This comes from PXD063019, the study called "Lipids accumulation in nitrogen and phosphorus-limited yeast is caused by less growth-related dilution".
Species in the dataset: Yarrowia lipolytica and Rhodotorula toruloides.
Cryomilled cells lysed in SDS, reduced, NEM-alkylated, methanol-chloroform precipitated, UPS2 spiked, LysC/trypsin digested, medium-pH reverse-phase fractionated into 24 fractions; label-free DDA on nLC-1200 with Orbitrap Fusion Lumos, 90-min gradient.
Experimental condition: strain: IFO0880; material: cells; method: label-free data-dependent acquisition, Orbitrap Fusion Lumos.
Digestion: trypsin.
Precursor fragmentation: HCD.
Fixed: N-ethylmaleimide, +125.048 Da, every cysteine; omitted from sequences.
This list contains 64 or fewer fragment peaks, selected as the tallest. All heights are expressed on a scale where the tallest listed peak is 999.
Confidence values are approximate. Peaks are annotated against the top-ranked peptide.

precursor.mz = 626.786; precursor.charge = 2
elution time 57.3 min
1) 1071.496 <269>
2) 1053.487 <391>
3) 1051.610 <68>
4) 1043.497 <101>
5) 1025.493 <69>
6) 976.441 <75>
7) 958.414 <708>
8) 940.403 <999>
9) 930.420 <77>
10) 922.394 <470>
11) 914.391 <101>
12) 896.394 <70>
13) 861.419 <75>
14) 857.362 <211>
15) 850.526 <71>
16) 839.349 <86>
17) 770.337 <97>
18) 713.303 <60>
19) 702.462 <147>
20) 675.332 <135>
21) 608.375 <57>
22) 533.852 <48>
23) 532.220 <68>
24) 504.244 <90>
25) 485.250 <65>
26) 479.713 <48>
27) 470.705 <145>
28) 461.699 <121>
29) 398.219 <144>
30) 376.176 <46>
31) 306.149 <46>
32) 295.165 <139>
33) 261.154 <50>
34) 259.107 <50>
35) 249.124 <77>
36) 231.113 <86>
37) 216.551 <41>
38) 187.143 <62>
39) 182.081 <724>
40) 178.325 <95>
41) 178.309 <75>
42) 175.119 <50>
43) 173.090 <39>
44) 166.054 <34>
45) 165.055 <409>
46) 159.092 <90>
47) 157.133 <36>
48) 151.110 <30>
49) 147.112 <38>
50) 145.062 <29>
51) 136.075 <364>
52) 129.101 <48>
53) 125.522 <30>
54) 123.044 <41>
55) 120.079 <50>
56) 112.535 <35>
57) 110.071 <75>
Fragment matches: y1 +Y = 182.081; y2 +I = 295.165; b3 +LFH = 398.219; b4 +S = 485.250; b5 +C = 713.303; b6 +G = 770.337; b7 +S = 857.362; b8 +T = 958.414; b8^2 = 479.713; b9 +I = 1071.496; b7-18 = 839.349; b8-18 = 940.403; b8-18^2 = 470.705; b9-18 = 1053.487; a8 = 930.420; a9 = 1043.497; int GS = 145.062; imm. H = 110.071; imm. F = 120.079; imm. Y = 136.075
Putative IDs:
1. LFHSCGSTIY - very high
Chemical formula: C57H81N13O17S; Observed mass: 1251.557 Da; Peptide ends: one end was not made by the enzyme